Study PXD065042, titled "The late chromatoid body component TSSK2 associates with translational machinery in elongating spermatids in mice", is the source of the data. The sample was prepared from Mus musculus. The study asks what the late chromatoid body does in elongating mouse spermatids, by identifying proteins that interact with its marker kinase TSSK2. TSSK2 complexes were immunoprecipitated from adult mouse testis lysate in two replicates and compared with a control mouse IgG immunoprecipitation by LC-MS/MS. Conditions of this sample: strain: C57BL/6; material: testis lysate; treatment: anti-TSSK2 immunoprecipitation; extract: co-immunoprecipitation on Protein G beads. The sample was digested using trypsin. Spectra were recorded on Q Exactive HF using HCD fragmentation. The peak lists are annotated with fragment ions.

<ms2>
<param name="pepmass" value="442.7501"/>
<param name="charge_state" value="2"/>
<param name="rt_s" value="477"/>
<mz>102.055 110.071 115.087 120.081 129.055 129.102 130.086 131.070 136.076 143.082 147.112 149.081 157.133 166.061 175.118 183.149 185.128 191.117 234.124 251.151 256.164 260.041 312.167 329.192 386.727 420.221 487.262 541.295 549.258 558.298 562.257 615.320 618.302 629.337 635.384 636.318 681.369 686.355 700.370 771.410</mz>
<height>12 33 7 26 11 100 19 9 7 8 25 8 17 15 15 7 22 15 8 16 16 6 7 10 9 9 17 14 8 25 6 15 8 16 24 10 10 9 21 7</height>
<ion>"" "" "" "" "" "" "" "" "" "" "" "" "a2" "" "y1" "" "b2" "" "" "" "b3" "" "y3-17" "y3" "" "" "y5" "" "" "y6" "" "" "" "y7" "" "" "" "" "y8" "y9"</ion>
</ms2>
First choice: LAAAASAPGR (99%)
Formula: C37H65N13O12 | Share of listed intensity explained: 27% | Bonds covered: 7 of 9 | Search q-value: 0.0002 | Organism: Mus musculus | Measured neutral mass: 883.486 Da